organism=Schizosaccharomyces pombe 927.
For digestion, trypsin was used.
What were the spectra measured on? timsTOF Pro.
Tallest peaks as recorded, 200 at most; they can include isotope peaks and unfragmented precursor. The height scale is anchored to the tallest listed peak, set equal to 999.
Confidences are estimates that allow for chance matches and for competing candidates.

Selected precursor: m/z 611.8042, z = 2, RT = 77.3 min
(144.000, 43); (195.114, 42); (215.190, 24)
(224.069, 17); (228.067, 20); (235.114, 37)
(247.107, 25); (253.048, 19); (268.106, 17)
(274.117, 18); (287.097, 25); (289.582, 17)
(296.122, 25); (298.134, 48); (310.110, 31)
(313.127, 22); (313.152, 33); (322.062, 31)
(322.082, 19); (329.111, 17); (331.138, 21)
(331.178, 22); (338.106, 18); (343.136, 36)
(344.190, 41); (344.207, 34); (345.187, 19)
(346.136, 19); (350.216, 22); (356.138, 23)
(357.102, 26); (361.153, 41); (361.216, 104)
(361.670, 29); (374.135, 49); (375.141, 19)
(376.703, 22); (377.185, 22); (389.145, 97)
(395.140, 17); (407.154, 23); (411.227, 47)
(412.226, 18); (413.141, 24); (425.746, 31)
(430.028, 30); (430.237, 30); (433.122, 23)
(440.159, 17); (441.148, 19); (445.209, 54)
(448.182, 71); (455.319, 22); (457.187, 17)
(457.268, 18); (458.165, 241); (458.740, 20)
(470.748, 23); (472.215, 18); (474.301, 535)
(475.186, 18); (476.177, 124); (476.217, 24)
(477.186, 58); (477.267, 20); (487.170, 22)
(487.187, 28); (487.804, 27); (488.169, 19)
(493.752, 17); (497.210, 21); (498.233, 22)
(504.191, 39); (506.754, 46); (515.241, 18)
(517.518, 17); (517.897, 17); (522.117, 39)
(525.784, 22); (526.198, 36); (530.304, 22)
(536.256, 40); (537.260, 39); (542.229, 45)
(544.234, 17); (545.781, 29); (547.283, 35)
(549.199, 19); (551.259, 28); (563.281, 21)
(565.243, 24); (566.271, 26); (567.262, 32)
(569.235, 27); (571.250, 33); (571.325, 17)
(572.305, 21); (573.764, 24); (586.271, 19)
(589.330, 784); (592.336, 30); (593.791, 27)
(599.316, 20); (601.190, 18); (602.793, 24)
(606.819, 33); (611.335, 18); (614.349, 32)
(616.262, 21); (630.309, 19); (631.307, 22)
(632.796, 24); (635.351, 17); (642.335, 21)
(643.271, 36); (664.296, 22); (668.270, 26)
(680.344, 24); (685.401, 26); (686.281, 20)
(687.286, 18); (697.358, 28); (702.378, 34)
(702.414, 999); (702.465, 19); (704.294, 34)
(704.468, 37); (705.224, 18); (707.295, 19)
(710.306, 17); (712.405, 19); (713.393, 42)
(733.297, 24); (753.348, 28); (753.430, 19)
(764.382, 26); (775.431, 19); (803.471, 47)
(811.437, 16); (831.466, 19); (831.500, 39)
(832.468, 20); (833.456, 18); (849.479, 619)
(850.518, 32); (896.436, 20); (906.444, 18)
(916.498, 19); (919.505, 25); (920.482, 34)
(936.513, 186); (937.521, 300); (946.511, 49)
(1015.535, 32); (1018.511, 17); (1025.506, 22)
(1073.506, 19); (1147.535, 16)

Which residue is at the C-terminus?
Arginine, written R.

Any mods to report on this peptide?
None.

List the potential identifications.
DGNSFLDLSVR
Certainty: 0.99
Other candidates: n/a

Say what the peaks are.
702.414: y6, 589.330: y5, 849.479: y7, 474.301: y4, 936.513: y8, 361.216: y3, 374.135: b4, 344.190: y3-17, 545.781: y10-17^2+, 357.102: b4-17, 287.097: b3, 602.793: prec-18^2+, 525.784: y9^2+, 572.305: y5-17, 616.262: b6-18, 832.468: y7-17, 346.136: a4, 375.141: b4 iso1, 831.466: y7-18, 457.268: y4-17, 571.325: y5-18